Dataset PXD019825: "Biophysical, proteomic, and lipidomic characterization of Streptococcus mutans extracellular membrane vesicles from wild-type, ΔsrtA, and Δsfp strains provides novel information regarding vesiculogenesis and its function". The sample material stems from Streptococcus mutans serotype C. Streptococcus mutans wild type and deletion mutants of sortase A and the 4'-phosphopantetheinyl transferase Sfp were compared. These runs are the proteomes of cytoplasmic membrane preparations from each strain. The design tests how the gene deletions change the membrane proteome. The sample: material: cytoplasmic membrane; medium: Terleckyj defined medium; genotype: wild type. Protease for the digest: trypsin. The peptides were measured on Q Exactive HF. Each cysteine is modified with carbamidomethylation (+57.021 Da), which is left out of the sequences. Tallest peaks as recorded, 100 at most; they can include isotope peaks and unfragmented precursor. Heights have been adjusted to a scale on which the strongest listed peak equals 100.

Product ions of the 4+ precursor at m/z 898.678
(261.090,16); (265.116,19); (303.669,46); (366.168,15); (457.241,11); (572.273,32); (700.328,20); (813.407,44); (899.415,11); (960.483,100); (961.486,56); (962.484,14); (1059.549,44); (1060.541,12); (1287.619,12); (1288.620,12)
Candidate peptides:
#1 TYTAEDFAAYKAEQGLAMEVDDLVFIQDYFK (confidence 90%)
Modified residues: none | Elemental formula: C165H239N35O53S | Monoisotopic mass: 3590.6803 Da | Matched intensity: 80% | Species: Streptococcus mutans | Measured neutral mass: 3590.683 Da
Assignments: 261.090 [internal ME], 265.116 [b2], 366.168 [b3], 457.241 [y3], 572.273 [y4], 700.328 [y5], 813.407 [y6], 960.483 [y7], 961.486 [y7 isotope], 962.484 [y7 2nd isotope], 1059.549 [y8]